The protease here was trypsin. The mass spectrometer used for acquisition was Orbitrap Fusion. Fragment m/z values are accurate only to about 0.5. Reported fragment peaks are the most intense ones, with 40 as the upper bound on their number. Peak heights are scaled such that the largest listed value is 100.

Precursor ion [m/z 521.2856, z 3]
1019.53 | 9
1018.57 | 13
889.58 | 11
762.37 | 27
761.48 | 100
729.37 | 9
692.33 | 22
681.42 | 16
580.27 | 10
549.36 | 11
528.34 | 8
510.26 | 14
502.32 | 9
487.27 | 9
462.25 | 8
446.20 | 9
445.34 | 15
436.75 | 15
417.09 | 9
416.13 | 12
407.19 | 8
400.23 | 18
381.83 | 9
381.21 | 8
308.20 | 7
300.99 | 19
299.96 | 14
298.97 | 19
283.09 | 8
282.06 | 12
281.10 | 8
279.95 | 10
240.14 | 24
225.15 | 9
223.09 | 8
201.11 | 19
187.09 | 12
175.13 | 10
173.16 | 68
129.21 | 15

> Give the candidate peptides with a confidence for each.
SIETIEKPTTSTVR
ID confidence: 99%

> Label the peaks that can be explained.
173.16 is a2; 175.13 is y1; 201.11 is b2; 381.21 is y7^2; 445.34 is y8^2 or y4-NH3; 462.25 is y4; 510.26 is y9^2; 681.42 is y12^2; 761.48 is y7; 762.37 is y7 iso1; 889.58 is y8; 1018.57 is y9; 1019.53 is y9 iso1

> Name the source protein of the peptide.
ATP-dependent Clp protease adapter protein ClpS (clpS, Q116U1), residues 2 to 15.